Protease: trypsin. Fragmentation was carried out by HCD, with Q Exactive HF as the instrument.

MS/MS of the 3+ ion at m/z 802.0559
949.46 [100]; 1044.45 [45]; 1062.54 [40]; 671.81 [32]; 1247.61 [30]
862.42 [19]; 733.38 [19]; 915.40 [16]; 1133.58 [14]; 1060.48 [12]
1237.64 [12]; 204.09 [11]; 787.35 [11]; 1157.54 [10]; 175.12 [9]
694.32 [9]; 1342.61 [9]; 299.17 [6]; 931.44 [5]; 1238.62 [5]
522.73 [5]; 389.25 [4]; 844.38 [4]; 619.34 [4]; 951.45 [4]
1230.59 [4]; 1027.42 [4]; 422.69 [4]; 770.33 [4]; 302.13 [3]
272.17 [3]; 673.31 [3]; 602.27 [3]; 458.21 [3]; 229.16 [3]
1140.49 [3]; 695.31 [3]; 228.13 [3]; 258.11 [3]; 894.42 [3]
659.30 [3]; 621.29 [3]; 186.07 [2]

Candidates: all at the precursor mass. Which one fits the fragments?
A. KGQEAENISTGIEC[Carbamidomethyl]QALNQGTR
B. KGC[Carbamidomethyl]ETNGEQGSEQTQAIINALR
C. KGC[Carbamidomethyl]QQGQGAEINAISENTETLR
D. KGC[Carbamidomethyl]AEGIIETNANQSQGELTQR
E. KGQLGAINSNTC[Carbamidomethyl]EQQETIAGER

C. The b and y ion matches total 1 for A, 1 for B, 21 for C, 2 for D and 1 for E.

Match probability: 99%
Assignments:
m/z 175.12: y1
m/z 228.13: internal-IN
m/z 258.11: internal-GAE
m/z 299.17: internal-INA
m/z 389.25: y3
m/z 422.69: b8(2+)
m/z 458.21: b9(2+)
m/z 522.73: b10(2+)
m/z 602.27: b5
m/z 619.34: y5
m/z 659.30: b6
m/z 671.81: b13(2+)
m/z 733.38: y6
m/z 770.33: b7-17
m/z 787.35: b7
m/z 844.38: b8
m/z 862.42: y7
m/z 915.40: b9
m/z 931.44: y8-18
m/z 949.46: y8
m/z 1027.42: b10-17
m/z 1044.45: b10
m/z 1062.54: y9
m/z 1133.58: y10
m/z 1140.49: b11-17
m/z 1157.54: b11
m/z 1230.59: y11-17
m/z 1247.61: y11
m/z 1342.61: b13